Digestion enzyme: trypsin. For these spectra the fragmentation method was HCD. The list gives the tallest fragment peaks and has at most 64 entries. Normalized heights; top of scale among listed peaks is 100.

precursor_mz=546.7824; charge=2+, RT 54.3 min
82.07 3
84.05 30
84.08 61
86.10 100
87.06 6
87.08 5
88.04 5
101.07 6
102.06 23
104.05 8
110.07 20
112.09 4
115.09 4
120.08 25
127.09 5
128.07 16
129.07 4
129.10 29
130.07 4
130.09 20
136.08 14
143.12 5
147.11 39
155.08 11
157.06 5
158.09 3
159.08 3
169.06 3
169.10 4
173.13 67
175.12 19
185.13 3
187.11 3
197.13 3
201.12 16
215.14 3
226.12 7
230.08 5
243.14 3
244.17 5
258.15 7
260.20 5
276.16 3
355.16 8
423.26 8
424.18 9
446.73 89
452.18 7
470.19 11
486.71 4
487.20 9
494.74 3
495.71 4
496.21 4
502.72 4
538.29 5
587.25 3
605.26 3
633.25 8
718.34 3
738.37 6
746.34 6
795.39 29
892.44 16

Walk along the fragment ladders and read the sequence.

A precursor at m/z 546.7824 with charge 2+ means a neutral mass of 1091.550 Da.

Take water plus a proton (19.018) as the start and read the y series from the C-terminus:
y1 147.11: +128.09 = K
y2 260.20: +113.09 = L/I
y3 423.26: +163.06 = Y
y4 538.29: +115.03 = D
y6 738.37: +200.08 = a gap that fits A + E (order open)
y7 795.39: +57.02 = G
y8 892.44: +97.05 = P
The whole peptide (MH+) lies 200.12 above the last y ion, matching a gap that fits L/I + S, or T + V (order open)

Partial sequence: <gap 200.12>PG<gap 200.08>DYLK. I and L are not distinguished.

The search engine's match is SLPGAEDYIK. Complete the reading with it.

The gap of 200.12 is SL, calculated 200.116.
The gap of 200.08 is AE, calculated 200.080.
The peptide's calculated mass is 1091.550 Da.

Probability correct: 99%
Fragment ions: 147.11 [y1], 260.20 [y2], 423.26 [y3], 538.29 [y4], 738.37 [y6], 795.39 [y7], 892.44 [y8], 446.73 [y8²⁺], 201.12 [b2], 129.10 [y1-H2O], 130.09 [y1-NH3], 173.13 [a2], 101.07 [internal-GA-CO], 127.09 [internal-PG-CO], 129.07 [internal-GA], 155.08 [internal-PG], 226.12 [internal-PGA], 355.16 [internal-PGAE], 470.19 [internal-PGAED], 633.25 [internal-PGAEDY], 84.05 [E-H2O immonium], 84.08 [K-NH3 immonium], 86.10 [L/I immonium], 88.04 [D immonium], 102.06 [E immonium], 136.08 [Y immonium]